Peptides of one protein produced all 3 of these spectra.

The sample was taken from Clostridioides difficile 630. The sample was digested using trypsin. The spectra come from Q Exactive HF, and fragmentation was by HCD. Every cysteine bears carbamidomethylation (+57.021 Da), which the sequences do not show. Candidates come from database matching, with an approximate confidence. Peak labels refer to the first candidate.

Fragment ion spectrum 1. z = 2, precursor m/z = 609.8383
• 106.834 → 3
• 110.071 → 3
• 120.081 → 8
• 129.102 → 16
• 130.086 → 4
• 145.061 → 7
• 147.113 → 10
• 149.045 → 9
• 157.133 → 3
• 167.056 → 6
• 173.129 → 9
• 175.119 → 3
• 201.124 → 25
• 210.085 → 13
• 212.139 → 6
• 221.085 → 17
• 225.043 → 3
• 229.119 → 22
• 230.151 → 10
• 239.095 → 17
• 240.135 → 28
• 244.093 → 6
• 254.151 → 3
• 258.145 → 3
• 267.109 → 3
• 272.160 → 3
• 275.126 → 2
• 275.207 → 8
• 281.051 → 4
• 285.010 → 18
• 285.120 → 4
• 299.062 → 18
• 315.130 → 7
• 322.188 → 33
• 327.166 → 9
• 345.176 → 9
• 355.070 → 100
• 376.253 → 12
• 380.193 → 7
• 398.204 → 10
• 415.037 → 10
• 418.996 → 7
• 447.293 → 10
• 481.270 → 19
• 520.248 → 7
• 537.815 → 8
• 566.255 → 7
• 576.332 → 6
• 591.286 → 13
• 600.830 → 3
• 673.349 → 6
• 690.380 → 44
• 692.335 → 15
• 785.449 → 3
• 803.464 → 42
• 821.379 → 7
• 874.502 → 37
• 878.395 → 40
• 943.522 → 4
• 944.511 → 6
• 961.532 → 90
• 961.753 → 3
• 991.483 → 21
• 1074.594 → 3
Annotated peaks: 961.532 y9, 690.380 y6, 803.464 y7, 874.502 y8, 240.135 b3-H2O, 201.124 SI internal, 481.270 y9(2+), 129.102 y1-H2O, 376.253 y3, 447.293 y4, 230.151 a3, 147.113 y1, 398.204 b5-H2O, 173.129 SI-CO internal, 327.166 b4-H2O, 345.176 b4, 537.815 y10(2+), 275.207 y2, 145.061 b2, 315.130 NEA internal, 244.093 NE internal, 673.349 y6-NH3, 576.332 y5, 944.511 y9-NH3, 943.522 y9-H2O, 130.086 y1-NH3, 254.151 ISA-H2O internal, 272.160 ISA internal, 258.145 b3, 785.449 y7-H2O, 600.830 parent-H2O(2+)
Likeliest peptide: GSISAINEATKK, secure

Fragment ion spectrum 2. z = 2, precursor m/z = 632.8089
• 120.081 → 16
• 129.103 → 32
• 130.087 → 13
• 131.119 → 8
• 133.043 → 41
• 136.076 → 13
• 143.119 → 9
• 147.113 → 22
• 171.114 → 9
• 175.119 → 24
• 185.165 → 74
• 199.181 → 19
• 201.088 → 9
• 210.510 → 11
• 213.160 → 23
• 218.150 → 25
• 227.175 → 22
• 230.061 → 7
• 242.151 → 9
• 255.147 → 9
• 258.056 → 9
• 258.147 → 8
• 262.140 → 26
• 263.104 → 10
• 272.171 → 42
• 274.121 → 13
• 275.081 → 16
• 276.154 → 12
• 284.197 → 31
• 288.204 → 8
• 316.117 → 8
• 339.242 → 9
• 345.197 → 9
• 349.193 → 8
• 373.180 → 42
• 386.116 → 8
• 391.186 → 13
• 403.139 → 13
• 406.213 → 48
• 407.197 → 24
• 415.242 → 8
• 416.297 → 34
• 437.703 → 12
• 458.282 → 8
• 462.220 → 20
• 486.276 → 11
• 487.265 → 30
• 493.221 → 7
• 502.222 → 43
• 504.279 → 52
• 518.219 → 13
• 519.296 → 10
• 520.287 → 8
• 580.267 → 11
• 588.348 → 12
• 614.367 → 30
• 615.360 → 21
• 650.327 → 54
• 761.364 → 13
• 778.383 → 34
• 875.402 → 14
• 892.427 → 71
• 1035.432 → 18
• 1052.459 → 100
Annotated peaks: 1052.459 y8, 185.165 a2, 892.427 y7, 650.327 y5, 272.171 y2, 133.043 imm C(cam), 778.383 y6, 487.265 y4, 175.119 y1, 213.160 b2, 1035.432 y8-NH3, 875.402 y7-NH3, 518.219 y8-NH3(2+), 403.139 CNQ internal, 136.076 imm Y, 761.364 y6-NH3, 255.147 y2-NH3, 345.197 a3
Likeliest peptide: VLCNQYNTPR, secure

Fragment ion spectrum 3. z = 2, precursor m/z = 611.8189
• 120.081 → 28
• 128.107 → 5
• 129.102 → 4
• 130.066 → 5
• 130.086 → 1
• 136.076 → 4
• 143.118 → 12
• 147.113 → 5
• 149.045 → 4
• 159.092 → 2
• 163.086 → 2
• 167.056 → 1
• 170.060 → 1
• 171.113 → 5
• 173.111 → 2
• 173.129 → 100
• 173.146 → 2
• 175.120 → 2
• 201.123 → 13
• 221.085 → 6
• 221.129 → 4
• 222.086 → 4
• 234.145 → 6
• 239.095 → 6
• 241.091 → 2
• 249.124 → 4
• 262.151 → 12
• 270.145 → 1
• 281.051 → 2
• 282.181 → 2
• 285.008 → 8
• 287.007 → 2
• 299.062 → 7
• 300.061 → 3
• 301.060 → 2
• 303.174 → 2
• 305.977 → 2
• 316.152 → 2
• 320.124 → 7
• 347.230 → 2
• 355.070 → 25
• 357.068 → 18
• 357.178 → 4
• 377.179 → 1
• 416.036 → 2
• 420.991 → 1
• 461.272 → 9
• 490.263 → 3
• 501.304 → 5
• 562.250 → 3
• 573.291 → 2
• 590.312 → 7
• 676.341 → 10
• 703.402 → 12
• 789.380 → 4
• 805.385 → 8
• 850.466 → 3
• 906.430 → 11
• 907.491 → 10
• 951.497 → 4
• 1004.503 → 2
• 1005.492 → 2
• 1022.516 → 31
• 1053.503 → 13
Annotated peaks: 173.129 a2, 1022.516 y9, 120.081 imm F, 201.123 b2, 703.402 y6, 907.491 y8, 461.272 y4, 590.312 y5, 320.124 DGF internal, 234.145 y2, 147.113 y1, 357.178 LEN internal, 129.102 y1-H2O, 850.466 y7, 1004.503 y9-H2O, 347.230 y3, 316.152 b3, 1005.492 y9-NH3, 573.291 y5-NH3, 130.086 y1-NH3
Likeliest peptide: SIDGFLENLSK, secure

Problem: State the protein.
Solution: Sporulation stage II, protein E (CD630_26850, Q183C1).

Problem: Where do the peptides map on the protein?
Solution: GSISAINEATKK (191-202), SIDGFLENLSK (208-218), VLCNQYNTPR (426-435).

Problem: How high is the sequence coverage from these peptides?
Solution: Coverage: 33 of 589 residues, 6%.